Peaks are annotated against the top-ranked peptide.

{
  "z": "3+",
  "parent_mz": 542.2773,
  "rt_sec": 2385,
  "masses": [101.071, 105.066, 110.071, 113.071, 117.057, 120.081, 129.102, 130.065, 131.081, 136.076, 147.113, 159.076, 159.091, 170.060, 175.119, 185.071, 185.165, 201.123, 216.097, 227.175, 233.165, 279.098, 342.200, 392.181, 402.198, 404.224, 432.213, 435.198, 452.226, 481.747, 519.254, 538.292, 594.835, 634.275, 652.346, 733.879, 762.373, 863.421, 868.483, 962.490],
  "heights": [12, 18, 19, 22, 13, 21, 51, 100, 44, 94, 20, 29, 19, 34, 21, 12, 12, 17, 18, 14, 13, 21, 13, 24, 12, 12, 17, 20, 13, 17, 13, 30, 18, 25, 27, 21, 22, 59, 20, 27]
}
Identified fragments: 175.119 is y1 +R | 404.224 is y3 +QT | 519.254 is y4 +N[Deamidated] | 634.275 is y5 +D | 762.373 is y6 +K | 863.421 is y7 +T | 432.213 is y7^2 | 962.490 is y8 +V | 481.747 is y8^2 | 538.292 is y9^2 +L | 594.835 is y10^2 +I | 652.346 is y11^2 +D | 733.879 is y12^2 +Y | 159.076 is b2 +GT | 131.081 is a2 | 201.123 is int VT | 227.175 is int IL | 279.098 is int YD | 342.200 is int DIL | 392.181 is int YDI | 101.071 is Q immonium | 136.076 is Y immonium
Top candidate: GTYDILVTKDN[Deamidated]QTR
Chance of being right: 95%
Modifications: deamidation on N11
Elemental formula: C69H113N19O26
Mass error: -0.2 ppm
Matched intensity: 57%
Backbone bonds with an ion: 11 of 13
Protein: cAMP-dependent protein kinase type II-alpha regulatory subunit (PRKAR2A, P13861)
Position in protein: 182-195
Protein's organism: Homo sapiens
Precursor neutral mass: 1623.810 Da

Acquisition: Source organism: Homo sapiens. Experimental condition: material: ejaculated spermatozoa. Digestion of the proteins employed trypsin. These are HCD spectra.